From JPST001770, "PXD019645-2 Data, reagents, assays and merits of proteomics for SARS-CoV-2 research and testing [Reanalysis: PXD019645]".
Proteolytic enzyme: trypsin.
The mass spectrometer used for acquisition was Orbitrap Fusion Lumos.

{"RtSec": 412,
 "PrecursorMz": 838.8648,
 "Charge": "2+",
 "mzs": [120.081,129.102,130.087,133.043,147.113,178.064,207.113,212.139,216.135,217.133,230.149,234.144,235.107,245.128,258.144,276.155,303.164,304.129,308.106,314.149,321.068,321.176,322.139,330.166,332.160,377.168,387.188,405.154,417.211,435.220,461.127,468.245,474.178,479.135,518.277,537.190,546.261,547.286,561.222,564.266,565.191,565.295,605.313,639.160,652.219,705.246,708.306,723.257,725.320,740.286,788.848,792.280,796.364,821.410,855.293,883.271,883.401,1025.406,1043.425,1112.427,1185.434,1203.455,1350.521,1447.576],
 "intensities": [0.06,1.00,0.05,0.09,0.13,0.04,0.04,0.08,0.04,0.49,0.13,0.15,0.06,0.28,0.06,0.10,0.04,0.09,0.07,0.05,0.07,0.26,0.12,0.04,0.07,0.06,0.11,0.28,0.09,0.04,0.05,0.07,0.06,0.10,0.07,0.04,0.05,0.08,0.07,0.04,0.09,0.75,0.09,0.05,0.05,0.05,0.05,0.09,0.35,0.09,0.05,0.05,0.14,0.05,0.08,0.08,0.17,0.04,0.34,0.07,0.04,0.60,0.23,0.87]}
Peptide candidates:
- TKPFC[Carbamidomethyl]C[Carbamidomethyl]SAC[Carbamidomethyl]PFSSK (near certain, 99%)
Modified residues: carbamidomethylation on C5, carbamidomethylation on C6 and carbamidomethylation on C9
Calculated mass: 1675.7157 Da
Precursor error: -0.4 ppm
Cleavages seen: 12 of 13
Residues whose order the peaks leave open: T1-K2
Marked peaks: immonium F (120.081); y1-18 (129.102); y1-17 (130.087); immonium C(cam) (133.043); y1 (147.113); int FS-28 (207.113); b2-18 (212.139); y2-18 (216.135); int PF-28 (217.133); b2 (230.149); y2 (234.144); int FS (235.107); int PF (245.128); y3-18 (303.164); int FSS-18 (304.129); int FC[Carbamidomethyl] (308.106); int PFS-18 (314.149); int C[Carbamidomethyl]C[Carbamidomethyl] (321.068); y3 (321.176); int FSS (322.139); int PFS (332.160); y4 (468.245); int C[Carbamidomethyl]C[Carbamidomethyl]SA (479.135); y5-18 (547.286); int PFC[Carbamidomethyl]C[Carbamidomethyl] (565.191); y5 (565.295); int PFC[Carbamidomethyl]C[Carbamidomethyl]S (652.219); y6-17 (708.306); int PFC[Carbamidomethyl]C[Carbamidomethyl]SA (723.257); y6 (725.320); y7 (796.364); y8 (883.401); y9-18 (1025.406); y9 (1043.425); b9 (1112.427); y10 (1203.455); y11 (1350.521); y12 (1447.576)